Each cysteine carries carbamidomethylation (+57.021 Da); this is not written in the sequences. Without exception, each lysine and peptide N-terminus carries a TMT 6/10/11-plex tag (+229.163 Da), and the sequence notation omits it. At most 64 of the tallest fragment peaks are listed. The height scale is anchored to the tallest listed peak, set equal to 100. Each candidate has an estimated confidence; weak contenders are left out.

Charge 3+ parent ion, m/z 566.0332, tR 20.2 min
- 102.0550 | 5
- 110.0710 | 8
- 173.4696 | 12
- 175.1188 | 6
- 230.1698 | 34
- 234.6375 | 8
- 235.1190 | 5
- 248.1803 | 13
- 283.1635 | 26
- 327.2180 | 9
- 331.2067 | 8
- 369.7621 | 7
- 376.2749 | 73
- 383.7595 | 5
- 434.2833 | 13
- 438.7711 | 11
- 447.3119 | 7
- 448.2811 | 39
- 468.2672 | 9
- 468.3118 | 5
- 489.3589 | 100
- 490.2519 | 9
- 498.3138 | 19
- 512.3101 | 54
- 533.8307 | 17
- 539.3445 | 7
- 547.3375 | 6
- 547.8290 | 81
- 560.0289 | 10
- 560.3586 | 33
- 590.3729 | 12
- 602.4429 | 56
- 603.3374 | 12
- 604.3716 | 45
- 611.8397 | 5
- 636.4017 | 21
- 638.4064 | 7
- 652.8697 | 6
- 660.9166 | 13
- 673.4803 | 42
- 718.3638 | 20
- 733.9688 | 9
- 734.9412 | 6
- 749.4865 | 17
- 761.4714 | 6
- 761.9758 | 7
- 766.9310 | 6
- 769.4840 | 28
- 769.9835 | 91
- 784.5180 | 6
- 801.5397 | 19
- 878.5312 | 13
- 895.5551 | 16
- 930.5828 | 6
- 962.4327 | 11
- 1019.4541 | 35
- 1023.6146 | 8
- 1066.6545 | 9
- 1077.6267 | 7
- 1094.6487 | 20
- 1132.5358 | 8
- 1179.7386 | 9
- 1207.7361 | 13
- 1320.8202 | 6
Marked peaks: 102.0550: E immonium | 230.1698: intact tag | 327.2180: b4++ | 376.2749: y1 | 383.7595: b5++ | 448.2811: b6++ | 468.3118: b2-NH3 | 489.3589: y2 | 512.3101: b7++ | 547.8290: b8++ | 560.0289: parent-H2O+++ | 560.3586: parent-NH3+++ | 602.4429: y3 | 604.3716: b9++ | 636.4017: b4-NH3 | 660.9166: b10++ | 673.4803: y4 | 749.4865: b5-NH3 | 784.5180: y5-NH3 | 801.5397: y5 | 878.5312: b6-NH3 | 895.5551: b6 | 930.5828: y6 | 1023.6146: b7 | 1066.6545: a8 | 1077.6267: b8-NH3 | 1094.6487: b8 | 1179.7386: a9 | 1207.7361: b9 | 1320.8202: b10
Proposed peptide: VRPAIEQAIIK
Match confidence: secure
Mods: only the fixed ones
Backbone bonds with an ion: 7 of 10
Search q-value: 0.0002
Measured neutral mass: 1695.078 Da
Residues the ladder does not order: V1-A4

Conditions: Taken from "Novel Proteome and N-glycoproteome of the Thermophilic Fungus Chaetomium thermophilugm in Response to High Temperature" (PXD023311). organism=Thermochaetoides thermophila. Experimental condition: strain: CGMCC 3.17990; material: mycelium; medium: CCM medium; time: 3 days growth; temperature: 30, 50 and 55 °C mixed in one TMT set; fraction: 3. Protein digestion was performed with trypsin. Instrument = Q Exactive Plus; fragmentation = HCD.